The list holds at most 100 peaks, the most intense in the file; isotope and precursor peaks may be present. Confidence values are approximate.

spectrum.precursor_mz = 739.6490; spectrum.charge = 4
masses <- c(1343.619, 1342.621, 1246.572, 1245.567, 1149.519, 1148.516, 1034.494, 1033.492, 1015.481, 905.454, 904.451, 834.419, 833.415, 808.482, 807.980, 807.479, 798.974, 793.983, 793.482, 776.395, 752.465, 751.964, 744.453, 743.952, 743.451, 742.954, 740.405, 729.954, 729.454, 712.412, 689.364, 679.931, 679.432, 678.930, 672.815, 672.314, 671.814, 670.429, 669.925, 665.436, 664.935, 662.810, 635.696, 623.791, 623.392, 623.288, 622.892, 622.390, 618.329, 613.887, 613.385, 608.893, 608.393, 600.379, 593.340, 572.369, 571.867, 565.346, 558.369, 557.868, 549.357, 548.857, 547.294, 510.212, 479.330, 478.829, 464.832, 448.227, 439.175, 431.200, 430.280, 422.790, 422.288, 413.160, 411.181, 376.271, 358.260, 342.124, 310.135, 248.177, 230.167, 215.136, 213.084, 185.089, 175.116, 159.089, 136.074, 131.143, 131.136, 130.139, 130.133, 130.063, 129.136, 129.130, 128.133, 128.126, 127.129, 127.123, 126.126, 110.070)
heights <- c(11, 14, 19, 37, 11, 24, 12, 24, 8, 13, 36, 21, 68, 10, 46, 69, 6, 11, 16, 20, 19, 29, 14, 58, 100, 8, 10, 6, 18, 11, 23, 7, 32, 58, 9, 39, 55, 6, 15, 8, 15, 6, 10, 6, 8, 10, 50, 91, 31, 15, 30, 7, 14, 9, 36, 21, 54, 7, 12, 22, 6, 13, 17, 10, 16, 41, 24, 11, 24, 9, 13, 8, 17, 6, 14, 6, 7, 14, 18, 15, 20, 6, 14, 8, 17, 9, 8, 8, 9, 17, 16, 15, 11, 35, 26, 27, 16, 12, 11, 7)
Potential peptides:
- (tmt)-KK(tmt)QIWTLEQPPDEAGSAAVC(cam)LR, confident
Modifications: a TMT 6/10/11-plex tag on the N-terminus, a TMT 6/10/11-plex tag on K2 and carbamidomethylation on C20
Precursor mass error: -13.0 ppm
Share of listed intensity explained: 81%
Bond coverage: 19 of 21
Protein: Fascin (Fscn1, Q61553)
Protein positions: 42-63
Protein's organism: Mus musculus
Observed mass: 2954.567 Da
Assigned peaks: 743.45 -> b8²⁺ | 622.39 -> b6²⁺ | 807.48 -> b9²⁺ | 833.42 -> y8 | 678.93 -> b7²⁺ | 743.95 -> b8²⁺ 13C | 671.81 -> y13²⁺ | 571.87 -> b5²⁺ | 622.89 -> b6²⁺ 13C | 807.98 -> b9²⁺ 13C | 478.83 -> b4²⁺ | 672.31 -> y13²⁺ 13C | 1245.57 -> y12 | 904.45 -> y9 | 129.13 -> reporter ion | 679.43 -> b7²⁺ 13C | 618.33 -> y5 | 613.39 -> b6-H2O²⁺ | 128.13 -> reporter ion | 128.13 -> reporter ion | 1033.49 -> y10 | 439.18 -> internal PPDE | 1148.52 -> y11 | 689.36 -> y6 | 834.42 -> y8 13C | 572.37 -> b5²⁺ 13C | 230.17 -> intact tag | 776.40 -> y7 | 1246.57 -> y12 13C | 310.14 -> internal PPD | 422.29 -> b3²⁺ | 547.29 -> y4 | 130.14 -> reporter ion | 175.12 -> y1 | 127.13 -> reporter ion | 130.13 -> reporter ion | 479.33 -> b4²⁺ 13C | 613.89 -> b6-H2O²⁺ 13C | 669.93 -> b7-H2O²⁺ | 342.12 -> internal PDE | 1342.62 -> y13 | 213.08 -> internal PD | 744.45 -> b8²⁺ 13C2 | 905.45 -> y9 13C | 127.12 -> reporter ion | 1034.49 -> y10 13C | 1149.52 -> y11 13C | 448.23 -> y3 | 126.13 -> reporter ion | 129.14 -> reporter ion | 1343.62 -> y13 13C | 808.48 -> b9²⁺ 13C2 | 510.21 -> internal PPDEA | 623.29 -> y12²⁺ | 672.82 -> y13²⁺ 13C2 | 131.14 -> reporter ion | 431.20 -> y3-NH3 | 159.09 -> imm. W | 131.14 -> reporter ion | 623.39 -> b6²⁺ 13C2 | 185.09 -> internal PD-CO | 422.79 -> b3²⁺ 13C | 1015.48 -> y10-H2O | 358.26 -> b1 | 679.93 -> b7²⁺ 13C2 | 670.43 -> b7-H2O²⁺ 13C | 798.97 -> b9-NH3²⁺ | 662.81 -> y13-H2O²⁺ | 215.14 -> internal TL | 623.79 -> y12²⁺ 13C | 413.16 -> internal PDEA

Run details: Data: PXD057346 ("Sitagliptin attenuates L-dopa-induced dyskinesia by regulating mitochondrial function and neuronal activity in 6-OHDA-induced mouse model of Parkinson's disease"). Sample species: Mus musculus. Sample conditions: run type: fraction series; material: striatum; mixed conditions: vehicle + L-dopa and sitagliptin + L-dopa; fraction: fraction 07. Digest: trypsin. MS instrument: Orbitrap Exploris 240 | fragmentation: HCD.